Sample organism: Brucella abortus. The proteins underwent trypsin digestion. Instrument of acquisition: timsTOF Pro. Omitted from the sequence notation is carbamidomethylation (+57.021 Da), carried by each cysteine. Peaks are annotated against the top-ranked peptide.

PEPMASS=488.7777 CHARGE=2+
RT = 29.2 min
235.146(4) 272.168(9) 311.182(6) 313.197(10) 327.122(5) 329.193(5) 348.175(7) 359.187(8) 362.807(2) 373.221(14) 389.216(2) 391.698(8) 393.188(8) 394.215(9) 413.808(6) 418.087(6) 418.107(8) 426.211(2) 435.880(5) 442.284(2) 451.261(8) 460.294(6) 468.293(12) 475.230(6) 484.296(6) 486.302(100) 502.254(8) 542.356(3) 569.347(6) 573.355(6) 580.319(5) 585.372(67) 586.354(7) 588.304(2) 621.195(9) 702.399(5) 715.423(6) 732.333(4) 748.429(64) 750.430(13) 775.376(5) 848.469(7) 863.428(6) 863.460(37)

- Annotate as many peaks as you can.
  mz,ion
272.17,y2 +PR
373.22,y3 +T
486.30,y4 +I
585.37,y5 +V
748.43,y6 +Y
863.46,y7 +D
468.29,y4-H2O
235.15,y4-NH3++

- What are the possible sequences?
  LDYVITPR
Probability correct: 99%

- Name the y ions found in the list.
  y2, y3, y4, y5, y6 and y7.

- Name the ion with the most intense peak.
  The m/z 486.302 peak is y4, meaning the last 4 residues (ITPR), charge 1+.